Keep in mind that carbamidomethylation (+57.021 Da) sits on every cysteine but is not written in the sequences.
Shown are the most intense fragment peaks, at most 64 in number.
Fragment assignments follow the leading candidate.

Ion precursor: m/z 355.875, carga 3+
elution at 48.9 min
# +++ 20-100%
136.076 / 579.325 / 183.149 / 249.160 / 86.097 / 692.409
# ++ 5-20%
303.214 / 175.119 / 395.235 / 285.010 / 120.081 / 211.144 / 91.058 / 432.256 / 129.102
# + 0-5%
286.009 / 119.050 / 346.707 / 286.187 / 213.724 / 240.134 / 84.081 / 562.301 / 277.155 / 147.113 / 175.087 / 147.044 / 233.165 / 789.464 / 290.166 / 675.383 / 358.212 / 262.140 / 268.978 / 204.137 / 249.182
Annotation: 84.08 imm K-NH3 | 86.10 imm L/I | 120.08 imm F | 136.08 imm Y | 175.12 y1 | 183.15 LP-CO internal | 211.14 LP internal | 249.16 a2 | 277.16 b2 | 286.19 y2-NH3 | 290.17 y4 2+ | 303.21 y2 | 346.71 y5 2+ | 358.21 PLF internal | 395.24 y6 2+ | 432.26 y3 | 562.30 y4-NH3 | 579.33 y4 | 675.38 y5-NH3 | 692.41 y5 | 789.46 y6
Peptide call: YLPLFEKR
Match probability: 99%
PTMs: none | Molecular formula: C52H80N12O12 | Theoretical neutral mass: 1064.6019 Da | Bond coverage: 6 of 7 | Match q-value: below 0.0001 | Precursor neutral mass: 1064.603 Da | Order taken from the database: Y1-L2

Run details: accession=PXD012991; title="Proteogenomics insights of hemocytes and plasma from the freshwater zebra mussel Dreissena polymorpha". The sample was sourced from Dreissena polymorpha. Peptides were produced with trypsin as the protease. The instrument used was Q Exactive.